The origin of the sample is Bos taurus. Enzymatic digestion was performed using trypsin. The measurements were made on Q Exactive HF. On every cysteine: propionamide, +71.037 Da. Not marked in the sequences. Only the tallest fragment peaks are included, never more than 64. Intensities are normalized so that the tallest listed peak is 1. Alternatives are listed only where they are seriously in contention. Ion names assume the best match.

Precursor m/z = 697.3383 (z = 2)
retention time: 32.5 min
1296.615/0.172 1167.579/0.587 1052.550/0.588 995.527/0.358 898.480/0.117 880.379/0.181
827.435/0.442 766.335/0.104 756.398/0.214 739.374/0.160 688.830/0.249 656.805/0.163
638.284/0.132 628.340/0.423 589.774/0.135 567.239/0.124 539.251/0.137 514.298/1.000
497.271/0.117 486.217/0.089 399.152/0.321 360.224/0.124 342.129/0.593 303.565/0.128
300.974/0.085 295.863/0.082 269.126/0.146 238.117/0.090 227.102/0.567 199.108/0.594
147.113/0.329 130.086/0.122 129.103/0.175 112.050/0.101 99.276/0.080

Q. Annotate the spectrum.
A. 129.103 y1-H2O+ | 130.086 y1-NH3+ | 147.113 y1+ | 199.108 a2+ | 227.102 b2+ | 269.126 int NPG | 342.129 b3+ | 360.224 y3+ | 399.152 b4+ | 497.271 y5-NH3+ | 514.298 y5+ | 567.239 b6+ | 628.340 y6+ | 638.284 b7+ | 688.830 parent-NH3++ | 739.374 y7-NH3+ | 756.398 y7+ | 766.335 b8+ | 827.435 y8+ | 880.379 b9+ | 898.480 y9+ | 995.527 y10+ | 1052.550 y11+ | 1167.579 y12+ | 1296.615 y13+

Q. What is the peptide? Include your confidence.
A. PEDGPAAQNPGNVK
Confidence in the match: 0.99

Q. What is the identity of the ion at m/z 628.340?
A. Peak m/z 628.340 -> y6+: the last 6 residues (NPGNVK), charge 1+.

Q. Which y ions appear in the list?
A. y1, y3, y5, y6, y7, y8, y9, y10, y11, y12 and y13.

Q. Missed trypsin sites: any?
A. None present.